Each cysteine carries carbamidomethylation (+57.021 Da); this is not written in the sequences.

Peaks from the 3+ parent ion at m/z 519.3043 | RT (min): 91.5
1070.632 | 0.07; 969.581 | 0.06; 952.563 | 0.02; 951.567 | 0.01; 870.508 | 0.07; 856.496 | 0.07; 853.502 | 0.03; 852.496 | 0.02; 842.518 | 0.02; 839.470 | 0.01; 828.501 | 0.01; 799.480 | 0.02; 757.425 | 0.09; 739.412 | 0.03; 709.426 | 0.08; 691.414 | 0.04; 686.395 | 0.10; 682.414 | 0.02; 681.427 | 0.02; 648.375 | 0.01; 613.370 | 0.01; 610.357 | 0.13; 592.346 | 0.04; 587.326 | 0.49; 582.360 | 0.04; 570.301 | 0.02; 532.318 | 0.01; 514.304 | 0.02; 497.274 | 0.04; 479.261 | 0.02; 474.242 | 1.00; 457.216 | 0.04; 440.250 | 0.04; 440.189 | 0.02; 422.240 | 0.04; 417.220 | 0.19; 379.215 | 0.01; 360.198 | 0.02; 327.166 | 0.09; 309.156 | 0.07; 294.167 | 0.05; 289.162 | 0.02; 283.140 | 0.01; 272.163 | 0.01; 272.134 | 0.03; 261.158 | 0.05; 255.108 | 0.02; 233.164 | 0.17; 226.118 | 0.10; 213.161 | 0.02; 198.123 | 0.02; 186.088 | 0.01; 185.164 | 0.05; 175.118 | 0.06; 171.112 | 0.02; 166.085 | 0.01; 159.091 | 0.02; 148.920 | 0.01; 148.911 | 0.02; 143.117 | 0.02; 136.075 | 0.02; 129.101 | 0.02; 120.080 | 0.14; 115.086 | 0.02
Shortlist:
* FLPQTLGLVIGGANR | high
Bond coverage: 11 of 14
Protein: ATP-dependent RNA helicase (TGME49_312990, A0A125YGG5)
Position in protein: 183-197
Organism: Toxoplasma gondii
Order not shown by the fragments: F1-L2, P3-Q4, T5-L6
Identified fragments:
1070.632 | 0.07 [y11]; 969.581 | 0.06 [b9]; 952.563 | 0.02 [b9-H2O M+1]; 951.567 | 0.01 [b9-H2O]; 870.508 | 0.07 [b8]; 856.496 | 0.07 [y9]; 853.502 | 0.03 [b8-H2O M+1]; 852.496 | 0.02 [b8-H2O]; 842.518 | 0.02 [a8]; 839.470 | 0.01 [y9-NH3]; 828.501 | 0.01 [?]; 799.480 | 0.02 [y8]; 757.425 | 0.09 [b7]; 739.412 | 0.03 [b7-H2O]; 709.426 | 0.08 [?]; 691.414 | 0.04 [?]; 686.395 | 0.10 [y7]; 682.414 | 0.02 [?]; 681.427 | 0.02 [?]; 648.375 | 0.01 [y13++]; 613.370 | 0.01 [?]; 610.357 | 0.13 [int(PQTLGL)]; 592.346 | 0.04 [?]; 587.326 | 0.49 [?]; 582.360 | 0.04 [?]; 570.301 | 0.02 [?]; 532.318 | 0.01 [?]; 514.304 | 0.02 [?]; 497.274 | 0.04 [int(PQTLG)]; 479.261 | 0.02 [?]; 474.242 | 1.00 [y5]; 457.216 | 0.04 [y5-NH3]; 440.250 | 0.04 [int(LPQT)]; 440.189 | 0.02 [?]; 422.240 | 0.04 [?]; 417.220 | 0.19 [y4]; 379.215 | 0.01 [?]; 360.198 | 0.02 [y3]; 327.166 | 0.09 [int(PQT)]; 309.156 | 0.07 [int(PQT-H2O)]; 294.167 | 0.05 [y6++]; 289.162 | 0.02 [y2]; 283.140 | 0.01 [?]; 272.163 | 0.01 [?]; 272.134 | 0.03 [y2-NH3]; 261.158 | 0.05 [b2]; 255.108 | 0.02 [?]; 233.164 | 0.17 [a2]; 226.118 | 0.10 [int(PQ)]; 213.161 | 0.02 [int(LV)]; 198.123 | 0.02 [int(PQ-CO)]; 186.088 | 0.01 [int(AN)]; 185.164 | 0.05 [int(LV-CO)]; 175.118 | 0.06 [y1]; 171.112 | 0.02 [int(LG)]; 166.085 | 0.01 [?]; 159.091 | 0.02 [?]; 148.920 | 0.01 [?]; 148.911 | 0.02 [?]; 143.117 | 0.02 [int(LG-CO)]; 136.075 | 0.02 [?]; 129.101 | 0.02 [?]; 120.080 | 0.14 [Imm-F]; 115.086 | 0.02 [?]

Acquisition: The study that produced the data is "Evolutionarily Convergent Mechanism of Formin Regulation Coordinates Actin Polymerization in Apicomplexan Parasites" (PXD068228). The sample originates from Toxoplasma gondii ME49. Recorded for this sample: strain: ME49; extract: in-gel tryptic digest. Enzyme: trypsin. Acquired on Orbitrap Eclipse.